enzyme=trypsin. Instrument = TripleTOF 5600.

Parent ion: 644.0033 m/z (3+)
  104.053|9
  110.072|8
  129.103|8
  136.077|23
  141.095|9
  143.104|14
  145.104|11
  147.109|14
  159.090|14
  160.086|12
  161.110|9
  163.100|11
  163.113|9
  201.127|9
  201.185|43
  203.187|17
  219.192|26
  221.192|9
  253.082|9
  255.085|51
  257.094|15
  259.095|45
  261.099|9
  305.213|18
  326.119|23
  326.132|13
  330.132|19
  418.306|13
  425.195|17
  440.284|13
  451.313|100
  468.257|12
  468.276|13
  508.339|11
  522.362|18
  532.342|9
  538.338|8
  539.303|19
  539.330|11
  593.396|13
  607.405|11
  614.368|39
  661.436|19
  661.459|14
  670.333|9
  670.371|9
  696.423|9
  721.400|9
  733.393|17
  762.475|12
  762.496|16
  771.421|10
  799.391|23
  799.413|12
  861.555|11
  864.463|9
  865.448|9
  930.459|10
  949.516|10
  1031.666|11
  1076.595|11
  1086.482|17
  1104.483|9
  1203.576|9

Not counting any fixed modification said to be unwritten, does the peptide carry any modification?
Yes, specifically an iTRAQ 8-plex tag on the N-terminus and an iTRAQ 8-plex tag on K11.

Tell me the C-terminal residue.
Lysine (K)

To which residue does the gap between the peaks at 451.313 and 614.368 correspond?
The gap comes to 163.055. The residue that fits is tyrosine (Y), residue mass 163.063.

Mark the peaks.
451.31 is y1; 614.37 is y2; 136.08 is immonium Y; 799.39 is b4; 539.30 is b2; 1086.48 is b7-H2O; 468.28 is b1; 440.28 is a1; 1104.48 is b7; 104.05 is immonium M; 1203.58 is b8

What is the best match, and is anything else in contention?
(+304.21)-YAMEMSSVIYK(+304.21) 99%